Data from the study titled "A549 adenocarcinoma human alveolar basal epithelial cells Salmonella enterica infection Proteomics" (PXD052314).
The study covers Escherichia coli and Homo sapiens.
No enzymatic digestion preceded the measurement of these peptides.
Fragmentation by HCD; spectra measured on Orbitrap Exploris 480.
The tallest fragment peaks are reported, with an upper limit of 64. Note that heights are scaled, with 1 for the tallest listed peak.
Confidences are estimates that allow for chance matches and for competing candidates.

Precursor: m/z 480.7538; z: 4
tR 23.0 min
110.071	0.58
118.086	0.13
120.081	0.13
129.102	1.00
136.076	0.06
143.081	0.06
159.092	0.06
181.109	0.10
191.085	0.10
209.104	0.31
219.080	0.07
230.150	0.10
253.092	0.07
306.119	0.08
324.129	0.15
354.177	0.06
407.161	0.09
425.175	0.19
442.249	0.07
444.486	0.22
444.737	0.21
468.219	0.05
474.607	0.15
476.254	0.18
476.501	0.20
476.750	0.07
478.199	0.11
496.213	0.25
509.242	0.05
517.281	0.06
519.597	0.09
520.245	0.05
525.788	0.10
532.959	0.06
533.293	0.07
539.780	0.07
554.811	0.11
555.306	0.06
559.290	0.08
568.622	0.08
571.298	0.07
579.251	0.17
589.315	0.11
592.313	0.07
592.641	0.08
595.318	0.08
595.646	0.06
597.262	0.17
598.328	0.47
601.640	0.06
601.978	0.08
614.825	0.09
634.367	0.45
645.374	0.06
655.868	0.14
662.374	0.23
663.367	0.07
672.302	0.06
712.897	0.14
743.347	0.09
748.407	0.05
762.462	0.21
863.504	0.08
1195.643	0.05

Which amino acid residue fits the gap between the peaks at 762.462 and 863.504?
They sit 101.042 apart, and that matches threonine (T) (residue mass 101.048).

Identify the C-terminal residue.
It is valine (V).

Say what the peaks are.
| m/z | ion |
|---|---|
| 118.086 | y1 +V |
| 634.367 | y5 |
| 762.462 | y6 +K |
| 863.504 | y7 +T |
| 554.811 | y10++ +GST |
| 1195.643 | y11 +S |
| 598.328 | y11++ |
| 662.374 | y12++ +K |
| 712.897 | y13++ +T |
| 748.407 | y14++ +A |
| 532.959 | y15+++ +T |
| 571.298 | y16+++ +D |
| 209.104 | b2 +HA |
| 324.129 | b3 +D |
| 425.175 | b4 +T |
| 496.213 | b5 +A |
| 597.262 | b6 +T |
| 519.597 | b15+++ |
| 568.622 | b16+++ +F |
| 601.640 | b17+++ +V |
| 589.315 | y11-H2O++ |
| 306.119 | b3-H2O |
| 407.161 | b4-H2O |
| 478.199 | b5-H2O |
| 579.251 | b6-H2O |
| 354.177 | b7-H2O++ |
| 520.245 | b11-H2O++ |
| 181.109 | a2 |
| 468.219 | a5 |
| 476.254 | precursor-H2O++++ |
| 476.501 | precursor-NH3++++ |
| 230.150 | int(TK) |
| 110.071 | imm(H) |
| 120.081 | imm(F) |
| 476.750 | precursor-NH3++++ isotope |
| 533.293 | y15+++ isotope |
| 601.978 | b17+++ isotope |

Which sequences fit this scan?
HADTATKSGSTTKNRFVV
Certainty: 99%

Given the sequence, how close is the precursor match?
The theoretical m/z is 480.7538, which gives an error of 0.0 ppm.

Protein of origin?
Eukaryotic translation initiation factor 4E (EIF4E, P06730, Homo sapiens), residues 200 to 217.